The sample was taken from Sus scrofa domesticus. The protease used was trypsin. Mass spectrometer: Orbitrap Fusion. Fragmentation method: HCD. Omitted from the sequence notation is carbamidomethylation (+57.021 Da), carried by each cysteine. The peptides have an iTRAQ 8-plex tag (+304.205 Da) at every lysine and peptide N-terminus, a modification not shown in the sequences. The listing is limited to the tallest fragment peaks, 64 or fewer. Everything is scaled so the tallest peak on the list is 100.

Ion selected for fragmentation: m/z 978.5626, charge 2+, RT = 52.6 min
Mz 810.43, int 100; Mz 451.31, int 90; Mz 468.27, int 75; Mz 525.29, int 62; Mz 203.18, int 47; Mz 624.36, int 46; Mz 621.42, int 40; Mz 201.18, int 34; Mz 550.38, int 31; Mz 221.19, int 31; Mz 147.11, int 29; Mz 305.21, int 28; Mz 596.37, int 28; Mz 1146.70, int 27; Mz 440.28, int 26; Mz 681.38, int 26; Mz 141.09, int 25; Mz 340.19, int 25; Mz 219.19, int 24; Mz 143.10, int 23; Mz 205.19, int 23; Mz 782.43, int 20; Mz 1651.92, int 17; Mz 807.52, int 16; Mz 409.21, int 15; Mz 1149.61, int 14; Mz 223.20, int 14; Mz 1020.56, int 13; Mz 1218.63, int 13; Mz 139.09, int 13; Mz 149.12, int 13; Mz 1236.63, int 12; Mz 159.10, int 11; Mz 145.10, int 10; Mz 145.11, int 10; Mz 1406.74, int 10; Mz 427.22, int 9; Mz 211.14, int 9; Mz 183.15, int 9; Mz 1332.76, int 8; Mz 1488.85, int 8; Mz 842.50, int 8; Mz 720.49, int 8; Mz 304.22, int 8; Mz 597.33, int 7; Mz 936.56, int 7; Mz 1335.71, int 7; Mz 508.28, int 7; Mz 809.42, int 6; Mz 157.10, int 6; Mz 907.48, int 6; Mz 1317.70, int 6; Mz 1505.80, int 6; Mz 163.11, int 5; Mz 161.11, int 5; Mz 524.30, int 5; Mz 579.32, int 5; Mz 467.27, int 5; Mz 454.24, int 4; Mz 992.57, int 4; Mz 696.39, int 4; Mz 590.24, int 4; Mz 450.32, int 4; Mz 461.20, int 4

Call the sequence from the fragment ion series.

The precursor is at m/z 978.5626, its charge is 2+, and its neutral mass is 1955.111 Da.

y ions in order from the C-terminus, measured from water plus a proton (19.018):
y1 451.31: +432.29 = K(+304.21)
y2 550.38: +99.07 = V
y3 621.42: +71.04 = A
y4 720.49: +99.07 = V
y5 807.52: +87.03 = S
y6 936.56: +129.04 = E
y8 1146.70: +210.14 = perhaps L/I + P (order unknown)
y 1332.76: +186.06 = perhaps W, or A + D, or E + G (order unknown)
y 1488.85: +156.09 = perhaps R, or G + V (order unknown)
Step from the last y ion to MH+: 467.27 = Y with the terminal +304.21

Stepping through the b ions from the N-terminus, beginning from a proton (1.007):
b1 468.27: +467.26 = Y with the terminal +304.21
b2 525.29: +57.02 = G
b3 624.36: +99.07 = V
b4 681.38: +57.02 = G
b5 810.43: +129.05 = E
b6 907.48: +97.05 = P
b7 1020.56: +113.08 = L/I
b8 1149.61: +129.05 = E
b9 1236.63: +87.02 = S
b10 1335.71: +99.08 = V
b11 1406.74: +71.03 = A
b12 1505.80: +99.06 = V
Delta mass, final b ion to full peptide (MH+ minus water): 432.31 = K(+304.21)

Assigned peptide YGVGEPLESVAVK, theoretical mass 1955.119 Da. The ladders do not distinguish L from I.

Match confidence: confident
Ions assigned: 810.43 -> b5, 451.31 -> y1, 468.27 -> b1, 525.29 -> b2, 624.36 -> b3, 621.42 -> y3, 550.38 -> y2, 596.37 -> a3, 1146.70 -> y8, 440.28 -> a1, 681.38 -> b4, 340.19 -> internal-EPL, 782.43 -> a5, 807.52 -> y5, 1149.61 -> b8, 1020.56 -> b7, 1218.63 -> b9-H2O, 1236.63 -> b9, 1406.74 -> b11, 427.22 -> internal-PLES, 211.14 -> internal-PL, 183.15 -> internal-PL-CO, 1332.76 -> y10, 1488.85 -> y12, 720.49 -> y4, 936.56 -> y6, 1335.71 -> b10, 157.10 -> internal-GV, 907.48 -> b6, 1317.70 -> b10-H2O, 1505.80 -> b12, 992.57 -> a7